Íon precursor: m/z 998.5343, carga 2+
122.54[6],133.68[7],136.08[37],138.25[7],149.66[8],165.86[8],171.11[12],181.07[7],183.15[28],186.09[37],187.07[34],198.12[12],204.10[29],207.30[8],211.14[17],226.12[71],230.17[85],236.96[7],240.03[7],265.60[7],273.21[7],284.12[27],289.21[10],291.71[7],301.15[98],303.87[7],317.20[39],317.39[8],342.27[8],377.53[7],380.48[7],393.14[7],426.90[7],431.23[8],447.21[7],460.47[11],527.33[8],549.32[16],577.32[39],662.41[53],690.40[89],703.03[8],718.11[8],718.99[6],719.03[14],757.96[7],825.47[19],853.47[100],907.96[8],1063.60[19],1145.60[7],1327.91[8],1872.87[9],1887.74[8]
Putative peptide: [TMT6plex]-SPYLYPLYGLGELPQG
Probability: 90%
PTMs: a TMT 6/10/11-plex tag on the N-terminus; Precursor mass error: -0.8 ppm; Cleavages seen: 7 of 15; Precursor neutral mass: 1995.054 Da
Fragment matches: 204.10 -> y2 +QG; 301.15 -> y3 +P; 317.20 -> b1 +[TMT6plex]-S; 577.32 -> b3 +PY; 690.40 -> b4 +L; 853.47 -> b5 +Y; 1063.60 -> b7 +PL; 186.09 -> y2-H2O; 187.07 -> y2-NH3; 284.12 -> y3-NH3; 289.21 -> a1; 549.32 -> a3; 662.41 -> a4; 825.47 -> a5; 171.11 -> internal GL; 183.15 -> internal PL-CO; 198.12 -> internal PQ-CO; 211.14 -> internal PL; 226.12 -> internal PQ; 431.23 -> internal PLYG; 136.08 -> Y immonium; 230.17 -> cleaved tag

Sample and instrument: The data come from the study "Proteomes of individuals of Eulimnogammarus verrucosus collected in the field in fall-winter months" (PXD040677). Seasonal, sex-specific whole-body proteome dynamics of the winter-reproducing Lake Baikal amphipod Eulimnogammarus verrucosus were studied in field-collected adults sampled in September, November, December, January and June. Animals were multiplexed with TMT 10-plex labelling. Enzymatic digestion was performed using trypsin. Spectra were acquired on Q Exactive HF. Peaks come from MaxQuant's processed lists, in which most multiply charged fragments are given as 1+.